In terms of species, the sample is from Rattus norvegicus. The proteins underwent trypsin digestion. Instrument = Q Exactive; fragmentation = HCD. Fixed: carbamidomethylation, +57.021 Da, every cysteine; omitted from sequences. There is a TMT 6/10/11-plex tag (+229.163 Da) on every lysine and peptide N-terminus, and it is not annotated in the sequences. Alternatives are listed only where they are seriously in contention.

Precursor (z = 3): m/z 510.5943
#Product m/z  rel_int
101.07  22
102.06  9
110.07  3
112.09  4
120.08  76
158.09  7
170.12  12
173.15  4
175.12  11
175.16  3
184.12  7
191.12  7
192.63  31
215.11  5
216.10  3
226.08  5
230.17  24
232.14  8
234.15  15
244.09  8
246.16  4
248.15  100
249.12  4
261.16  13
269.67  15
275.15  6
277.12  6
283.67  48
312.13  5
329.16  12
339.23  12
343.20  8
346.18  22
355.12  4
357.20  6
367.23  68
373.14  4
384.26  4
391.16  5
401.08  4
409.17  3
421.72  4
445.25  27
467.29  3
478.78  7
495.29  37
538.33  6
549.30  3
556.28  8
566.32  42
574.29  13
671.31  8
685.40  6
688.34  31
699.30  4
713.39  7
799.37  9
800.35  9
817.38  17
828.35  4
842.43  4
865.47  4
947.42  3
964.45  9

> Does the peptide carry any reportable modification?
Modifications to report: none.

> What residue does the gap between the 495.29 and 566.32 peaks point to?
Observed difference: 71.03. Matching residue: alanine (A). Residue mass: 71.04.

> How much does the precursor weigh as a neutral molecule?
1528.761 Da, obtained as 3 × (m/z − 1.00728).

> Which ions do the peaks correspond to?
b2++ 248.15; immonium F 120.08; b1 367.23; b3++ 283.67; b3 566.32; b2 495.29; y6 688.34; y4 445.25; cleaved tag 230.17; immonium Q 101.07; y3 346.18; y7 817.38; y5 574.29; y3-NH3 329.16; a1 339.23; y1 175.12; immonium E 102.06; y8 964.45; y7-H2O 799.37; y7-NH3 800.35; int. EN 244.09; y5-H2O 556.28; y6-NH3 671.31; y2 232.14; y1-NH3 158.09; b4 713.39; b1++ 184.12; b3-NH3++ 275.15; a3 538.33; b4++ 357.20; a4 685.40; int. FE 277.12; int. FEN 391.16; y2-NH3 215.11; int. EN-H2O 226.08; int. FE-CO 249.12; b5++ 421.72; b5 842.43; int. ENE 373.14; immonium R-NH3 112.09; int. ENE-H2O 355.12; y8-NH3 947.42; int. EN-CO 216.10; a2 467.29; immonium H 110.07; b3-NH3 549.30

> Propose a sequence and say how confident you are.
HQAFENEVNGR
Match probability: 99%

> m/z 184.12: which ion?
The peak at m/z 184.12 is assigned to b1++, which represents the first residue (H), charge 2+.

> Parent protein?
Spectrin alpha chain, erythrocytic 1 (Spta1, D4A678), residues 1539 to 1549.